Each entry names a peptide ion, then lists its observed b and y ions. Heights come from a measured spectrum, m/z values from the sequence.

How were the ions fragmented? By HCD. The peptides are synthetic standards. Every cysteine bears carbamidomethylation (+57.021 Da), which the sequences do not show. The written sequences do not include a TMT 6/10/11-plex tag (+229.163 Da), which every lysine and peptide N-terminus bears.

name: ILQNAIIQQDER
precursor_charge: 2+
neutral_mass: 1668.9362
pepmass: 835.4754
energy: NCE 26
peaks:
1495.83: 11 [b11];
1366.79: 66 [b10];
1327.70: 42 [y11];
1251.76: 4 [b9];
1214.61: 22 [y10];
1123.70: 11 [b8];
1086.55: 17 [y9];
995.65: 22 [b7];
972.51: 9 [y8];
901.47: 10 [y7];
882.56: 29 [b6];
788.39: 13 [y6];
769.48: 16 [b5];
698.44: 13 [b4];
675.31: 10 [y5];
664.35: 1 [y11(2+)];
584.40: 17 [b3];
547.25: 3 [y4];
456.34: 25 [b2];
419.19: 4 [y3];
343.25: 39 [b1];
304.16: 100 [y2];
175.12: 20 [y1]

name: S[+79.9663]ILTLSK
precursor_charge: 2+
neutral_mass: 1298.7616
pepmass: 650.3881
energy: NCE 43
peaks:
903.61: 11 [y6];
790.52: 32 [y5];
677.44: 57 [y4];
623.34: 5 [b3];
576.39: 50 [y3];
510.25: 2 [b2];
463.31: 100 [y2];
397.17: 44 [b1];
376.28: 71 [y1]

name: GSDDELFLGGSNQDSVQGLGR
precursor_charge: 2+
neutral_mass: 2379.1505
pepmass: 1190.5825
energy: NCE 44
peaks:
1274.61: 7 [y13];
1217.59: 3 [y12];
1163.58: 5 [b9];
1106.56: 5 [b8];
1073.53: 5 [y10];
993.47: 29 [b7];
846.40: 35 [b6];
831.43: 6 [y8];
733.32: 76 [b5];
716.40: 54 [y7];
629.37: 6 [y6];
604.28: 100 [b4];
530.30: 7 [y5];
489.25: 42 [b3];
402.25: 15 [y4];
374.22: 9 [b2];
345.22: 6 [y3];
287.19: 13 [b1];
232.14: 7 [y2];
175.12: 28 [y1]

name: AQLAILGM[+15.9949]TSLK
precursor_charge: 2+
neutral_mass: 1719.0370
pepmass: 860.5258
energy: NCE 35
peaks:
1419.84: 5 [y11];
1291.79: 4 [y10];
1178.70: 11 [y9];
1144.66: 6 [b9];
1107.66: 15 [y8];
994.58: 17 [y7];
896.58: 21 [b7];
881.50: 22 [y6];
839.56: 56 [b6];
726.47: 93 [b5];
677.44: 22 [y4];
613.39: 100 [b4];
576.39: 42 [y3];
542.35: 50 [b3];
489.36: 18 [y2];
429.27: 55 [b2];
376.28: 60 [y1];
301.21: 44 [b1]

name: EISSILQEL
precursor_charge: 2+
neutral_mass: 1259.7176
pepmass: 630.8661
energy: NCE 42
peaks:
1000.59: 2 [b7];
872.53: 16 [b6];
759.45: 56 [b5];
646.36: 100 [b4];
559.33: 23 [b3];
472.30: 15 [b2];
359.21: 23 [b1];
132.10: 14 [y1]

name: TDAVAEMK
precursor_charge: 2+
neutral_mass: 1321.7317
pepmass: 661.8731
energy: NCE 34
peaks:
992.53: 23 [y7];
947.47: 16 [b7];
877.50: 42 [y6];
816.43: 45 [b6];
707.40: 26 [y4];
687.39: 24 [b5];
636.36: 20 [y3];
616.35: 41 [b4];
517.28: 23 [b3];
507.32: 55 [y2];
446.24: 100 [b2];
376.28: 55 [y1];
331.22: 19 [b1]

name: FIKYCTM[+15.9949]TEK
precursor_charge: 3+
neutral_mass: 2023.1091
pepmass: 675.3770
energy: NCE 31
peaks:
1648.85: 9 [b9];
1177.54: 14 [y7];
1014.48: 20 [y6];
1010.64: 10 [b4];
854.45: 21 [y5];
824.93: 67 [b9(2+)];
824.45: 66 [y9(2+)];
767.90: 31 [y8(2+)];
760.41: 13 [b8(2+)];
753.40: 19 [y4];
709.88: 37 [b7(2+)];
636.36: 100 [b6(2+)];
606.37: 87 [y3];
585.84: 95 [b5(2+)];
505.83: 88 [b4(2+)];
505.32: 78 [y2];
490.32: 43 [b2];
424.29: 81 [b3(2+)];
377.24: 65 [b1];
376.28: 89 [y1]

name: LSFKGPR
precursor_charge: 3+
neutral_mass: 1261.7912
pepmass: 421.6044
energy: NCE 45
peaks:
920.55: 9 [y6];
833.52: 4 [y5];
686.45: 2 [y4];
577.35: 23 [b3];
496.32: 7 [b5(2+)];
467.81: 23 [b4(2+)];
460.78: 10 [y6(2+)];
430.29: 100 [b2];
343.73: 2 [y4(2+)];
343.25: 70 [b1];
329.19: 34 [y3];
272.17: 22 [y2];
175.12: 64 [y1];
165.10: 4 [y3(2+)]

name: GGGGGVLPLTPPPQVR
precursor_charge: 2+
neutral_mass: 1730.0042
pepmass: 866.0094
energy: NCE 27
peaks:
1117.67: 19 [y10];
1038.61: 65 [b10];
1004.59: 69 [y9];
937.57: 19 [b9];
794.45: 15 [y7];
727.43: 100 [b7];
694.41: 19 [y14(2+)];
693.40: 96 [y6];
614.35: 50 [b6];
596.35: 12 [y5];
515.28: 8 [b5];
499.30: 4 [y4];
458.26: 4 [b4];
401.23: 4 [b3];
344.21: 4 [b2];
287.19: 4 [b1];
175.12: 19 [y1]

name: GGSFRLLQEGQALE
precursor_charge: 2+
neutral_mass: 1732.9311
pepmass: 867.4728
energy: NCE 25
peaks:
1217.68: 1 [b9];
1088.64: 1 [b8];
960.58: 3 [b7];
847.50: 1 [b6];
793.95: 100 [b13(2+)];
774.36: 2 [y7];
737.40: 50 [b12(2+)];
734.41: 2 [b5];
701.89: 24 [b11(2+)];
646.30: 2 [y6];
637.86: 3 [b10(2+)];
609.35: 27 [b9(2+)];
578.31: 2 [b4];
544.82: 3 [b8(2+)];
517.26: 2 [y5];
480.80: 1 [b7(2+)];
431.25: 1 [b3];
344.21: 1 [b2];
332.18: 2 [y3];
287.19: 3 [b1];
261.14: 4 [y2];
148.06: 3 [y1]

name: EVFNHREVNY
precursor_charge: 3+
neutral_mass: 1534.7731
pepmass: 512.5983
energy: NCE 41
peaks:
931.44: 5 [y7];
856.45: 18 [b5];
817.40: 9 [y6];
719.39: 61 [b4];
680.34: 10 [y5];
677.86: 15 [b9(2+)];
620.84: 11 [b8(2+)];
605.35: 48 [b3];
571.30: 39 [b7(2+)];
506.78: 39 [b6(2+)];
458.28: 100 [b2];
428.73: 9 [b5(2+)];
359.21: 97 [b1];
182.08: 24 [y1]